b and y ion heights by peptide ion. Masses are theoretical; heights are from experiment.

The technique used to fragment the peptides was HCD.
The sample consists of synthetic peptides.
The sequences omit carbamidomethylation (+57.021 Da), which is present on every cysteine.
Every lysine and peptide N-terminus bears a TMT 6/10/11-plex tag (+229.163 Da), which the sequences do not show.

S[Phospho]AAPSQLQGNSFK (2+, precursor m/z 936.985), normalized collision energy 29
376.276   500 "y1+"
397.169   380 "b1+"
468.206   180 "b2+"
523.344   210 "y2+"
539.243   999 "b3+"
575.825   10 "y8++"
610.376   260 "y3+"
636.296   10 "b4+"
667.867   200 "y10++"
703.385   50 "y11++"
723.328   20 "b5+"
724.419   100 "y4+"
781.441   529 "y5+"
851.386   60 "b6+"
909.499   340 "y6+"
964.470   60 "b7+"
1022.583   200 "y7+"
1092.529   70 "b8+"
1150.642   70 "y8+"
1237.674   50 "y9+"
1263.593   20 "b10+"
1334.727   769 "y10+"
1405.764   140 "y11+"
1476.801   130 "y12+"

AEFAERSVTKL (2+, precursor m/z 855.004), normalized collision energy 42
301.207   619 "b1+"
430.250   999 "b2+"
466.808   140 "y6++"
489.360   320 "y2+"
577.318   500 "b3+"
590.407   370 "y3+"
640.382   230 "y9++"
648.355   460 "b4+"
689.476   130 "y4+"
704.904   50 "y10++"
776.508   300 "y5+"
777.398   350 "b5+"
789.456   60 "b10++"
932.609   140 "y6+"
1020.531   50 "b7+"
1132.689   40 "y8+"
1220.647   80 "b9+"
1279.757   70 "y9+"

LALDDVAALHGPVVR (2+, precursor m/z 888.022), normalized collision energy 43
175.119   400 "y1+"
274.187   50 "y2+"
343.254   999 "b1+"
414.291   749 "b2+"
527.330   240 "y5+"
642.402   320 "b4+"
653.372   90 "b11++"
664.389   220 "y6+"
757.429   889 "b5+"
777.473   120 "y7+"
848.510   110 "y8+"
856.498   290 "b6+"
919.547   140 "y9+"
927.535   470 "b7+"
998.572   430 "b8+"
1018.616   519 "y10+"
1111.656   150 "b9+"
1133.643   320 "y11+"
1248.715   130 "b10+"
1361.754   110 "y13+"
1432.791   200 "y14+"

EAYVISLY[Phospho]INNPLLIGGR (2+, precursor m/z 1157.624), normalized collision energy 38
175.119   220 "y1+"
232.140   70 "y2+"
289.162   370 "y3+"
359.213   519 "b1+"
402.246   300 "y4+"
430.250   579 "b2+"
515.330   170 "y5+"
593.313   999 "b3+"
628.414   50 "y6+"
692.382   989 "b4+"
725.467   350 "y7+"
805.466   450 "b5+"
839.510   120 "y8+"
892.498   230 "b6+"
953.553   130 "y9+"
1005.582   100 "b7+"
1066.637   110 "y10+"
1248.611   120 "b8+"
1422.750   70 "y12+"
1509.782   230 "y13+"
1622.867   180 "y14+"

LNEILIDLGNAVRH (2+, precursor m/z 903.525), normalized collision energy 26
156.077   70 "y1+"
312.178   40 "y2+"
343.254   200 "b1+"
411.246   30 "y3+"
457.297   60 "b2+"
482.283   40 "y4+"
586.340   190 "b3+"
596.326   10 "y5+"
653.348   80 "y6+"
699.424   160 "b4+"
766.432   999 "y7+"
812.508   120 "b5+"
825.991   659 "b13++"
881.459   170 "y8+"
925.592   140 "b6+"
994.543   80 "y9+"
1040.619   629 "b7+"
1107.627   100 "y10+"
1153.703   40 "b8+"
1220.711   60 "y11+"
1463.797   70 "y13+"
1494.873   30 "b12+"

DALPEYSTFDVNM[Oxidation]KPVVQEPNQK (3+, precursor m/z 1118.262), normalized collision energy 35
345.197   420 "b1+"
376.276   240 "y1+"
416.234   919 "b2+"
504.334   120 "y2+"
529.318   999 "b3+"
618.377   50 "y3+"
626.371   40 "b4+"
715.430   769 "y4+"
755.414   190 "b5+"
812.993   40 "y10++"
844.473   160 "y5+"
918.477   120 "b6+"
972.531   140 "y6+"
993.066   10 "y13++"
1005.509   60 "b7+"
1043.532   20 "b14++"
1071.600   130 "y7+"
1106.557   50 "b8+"
1170.668   30 "y8+"
1253.625   30 "b9+"
1267.721   330 "y9+"
1368.652   130 "b10+"
1467.720   60 "b11+"
1581.763   40 "b12+"
1624.979   20 "y10+"

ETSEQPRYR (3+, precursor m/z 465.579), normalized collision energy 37
175.119   624 "y1+"
296.172   172 "y4++"
338.182   265 "y2+"
359.213   281 "b1+"
360.201   421 "y5++"
424.722   47 "y6++"
460.260   484 "b2+"
468.238   109 "y7++"
518.762   421 "y8++"
529.277   468 "b7++"
547.292   827 "b3+"
591.336   203 "y4+"
676.335   999 "b4+"
719.395   62 "y5+"
804.394   187 "b5+"
935.469   62 "y7+"
1036.517   94 "y8+"

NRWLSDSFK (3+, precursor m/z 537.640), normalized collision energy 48
250.661   480 "b2++"
343.700   52 "b3++"
344.213   402 "b1+"
376.276   999 "y1+"
400.242   78 "b4++"
443.758   52 "b5++"
500.314   208 "b2+"
501.272   649 "b6++"
523.344   324 "y2+"
544.788   26 "b7++"
610.376   571 "y3+"
686.394   78 "b3+"
725.403   130 "y4+"
812.435   182 "y5+"
886.510   39 "b5+"
925.519   78 "y6+"
1001.537   156 "b6+"

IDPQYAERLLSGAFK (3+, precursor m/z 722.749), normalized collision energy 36
343.254   100 "b1+"
376.276   90 "y1+"
458.281   729 "b2+"
523.344   60 "y2+"
560.856   80 "y8++"
594.381   30 "y3+"
601.822   60 "b8++"
651.403   80 "y4+"
658.364   10 "b9++"
660.896   20 "y10++"
683.393   80 "b4+"
714.906   10 "b10++"
738.435   140 "y5+"
742.427   20 "y11++"
806.456   10 "y12++"
822.451   20 "b13++"
846.456   90 "b5+"
851.519   70 "y6+"
854.983   999 "y13++"
895.986   20 "b14++"
912.496   80 "y14++"
917.493   40 "b6+"
964.603   60 "y7+"
1046.536   30 "b7+"